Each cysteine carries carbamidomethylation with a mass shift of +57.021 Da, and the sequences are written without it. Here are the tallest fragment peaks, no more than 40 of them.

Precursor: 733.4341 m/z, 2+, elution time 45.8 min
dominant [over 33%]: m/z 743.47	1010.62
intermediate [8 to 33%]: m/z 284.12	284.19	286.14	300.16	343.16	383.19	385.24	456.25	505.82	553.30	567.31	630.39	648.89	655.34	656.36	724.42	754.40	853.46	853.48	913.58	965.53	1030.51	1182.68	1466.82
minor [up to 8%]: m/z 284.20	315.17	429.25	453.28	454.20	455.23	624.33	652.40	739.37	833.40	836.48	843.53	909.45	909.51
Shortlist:
* GLLGDPAVLDAILAK [0.90]
Chemical formula: C67H116N16O20
Precursor mass error: -1.0 ppm
Intensity explained: 55%
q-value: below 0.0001
Taxon: Caulobacter vibrioides
Order taken from the database: G1-L3, G4-D5, D10-K15
Peak identities:
y6: 630.39
y7 +L: 743.47
y9 +AV: 913.58
y10 +P: 1010.62
y10(2+): 505.82
y12 +GD: 1182.68
b3 +GLL: 284.20
b5 +GD: 456.25
b6 +P: 553.30
b7 +A: 624.33
b9 +VL: 836.48
precursor-18(2+): 724.42
internal LGD: 286.14
internal LDA: 300.16
internal PAVLDA: 567.31

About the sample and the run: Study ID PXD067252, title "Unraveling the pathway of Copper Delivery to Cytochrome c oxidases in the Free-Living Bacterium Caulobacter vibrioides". The sample derives from Caulobacter vibrioides NA1000. Recorded for this sample: strain: NA1000; material: whole cells. The proteins were cleaved with trypsin. The instrument in this experiment was timsTOF Pro.